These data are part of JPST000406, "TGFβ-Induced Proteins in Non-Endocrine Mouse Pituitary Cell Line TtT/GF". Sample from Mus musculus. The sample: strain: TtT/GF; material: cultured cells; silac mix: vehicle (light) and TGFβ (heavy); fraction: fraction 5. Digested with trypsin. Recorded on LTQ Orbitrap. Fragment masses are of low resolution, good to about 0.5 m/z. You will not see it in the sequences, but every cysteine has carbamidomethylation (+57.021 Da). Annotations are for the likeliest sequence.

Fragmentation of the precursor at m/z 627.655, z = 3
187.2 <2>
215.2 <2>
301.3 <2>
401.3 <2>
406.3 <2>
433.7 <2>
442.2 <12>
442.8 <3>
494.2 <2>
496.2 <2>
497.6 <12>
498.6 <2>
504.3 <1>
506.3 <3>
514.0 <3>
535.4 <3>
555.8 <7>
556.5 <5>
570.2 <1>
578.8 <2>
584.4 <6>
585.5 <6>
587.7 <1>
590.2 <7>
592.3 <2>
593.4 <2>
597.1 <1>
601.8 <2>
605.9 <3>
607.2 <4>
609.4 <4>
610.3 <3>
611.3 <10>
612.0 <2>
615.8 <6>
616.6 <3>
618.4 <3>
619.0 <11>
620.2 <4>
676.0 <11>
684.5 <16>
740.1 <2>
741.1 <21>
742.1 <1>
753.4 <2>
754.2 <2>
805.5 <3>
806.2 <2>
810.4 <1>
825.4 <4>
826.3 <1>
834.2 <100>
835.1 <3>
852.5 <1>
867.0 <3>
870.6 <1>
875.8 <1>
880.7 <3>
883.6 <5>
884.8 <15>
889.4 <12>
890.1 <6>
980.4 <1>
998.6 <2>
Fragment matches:
y5 535.4
y8 +PNH 883.6
y8++ 442.2
y9++ +Q 506.3
y10++ +V 555.8
y12++ +QE 684.5
y13++ +L 741.1
y14++ +E 805.5
y15++ +G 834.2
y16++ +T 884.8
b2 +LT 215.2
y11-H2O++ 611.3
y9-H2O++ or y9-NH3++ 497.6
Ranking:
- LTGELQEVQPNHEAGPR[+6.0201] - 0.99
Molecular formula: C73[13C]6H127N25O28
Theoretical neutral mass: 1879.9484 Da
Matched intensity: 57%
Backbone bonds with an ion: 9 of 16
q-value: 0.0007
Species: Mus musculus
Neutral mass: 1879.943 Da
Order taken from the database: Q6-E7, P10-H12, E13-R17